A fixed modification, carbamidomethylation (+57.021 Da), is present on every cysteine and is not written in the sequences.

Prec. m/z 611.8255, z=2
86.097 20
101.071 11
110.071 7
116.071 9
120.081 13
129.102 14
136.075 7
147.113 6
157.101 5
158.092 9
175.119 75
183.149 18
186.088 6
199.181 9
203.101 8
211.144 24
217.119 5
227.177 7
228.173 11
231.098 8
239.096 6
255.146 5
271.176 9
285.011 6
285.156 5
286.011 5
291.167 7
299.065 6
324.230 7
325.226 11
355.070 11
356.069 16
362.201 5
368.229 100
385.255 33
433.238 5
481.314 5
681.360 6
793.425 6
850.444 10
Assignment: VGQASVFTAASGK
Estimated confidence: very likely, 90%
Modified residues: none
Intensity explained: 15%
Cleavages seen: 6 of 12
Protein: Retinitis pigmentosa 1-like 1 protein (Rp1l1, Q8CGM2)
Location: 362-374
Protein's organism: Mus musculus
Precursor neutral mass: 1221.636 Da
Fragment ions: Q immonium 101.071, F immonium 120.081, a2 129.102, y1 147.113, b3 285.156, y3 291.167, y4 362.201, y5 433.238, y7 681.360, y9-17 850.444

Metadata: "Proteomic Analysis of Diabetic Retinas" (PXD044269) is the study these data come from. Sample from Mus musculus. The protein sample was treated with trypsin for digestion. The fragmentation method was HCD, and the measurements were made on LTQ Orbitrap Velos.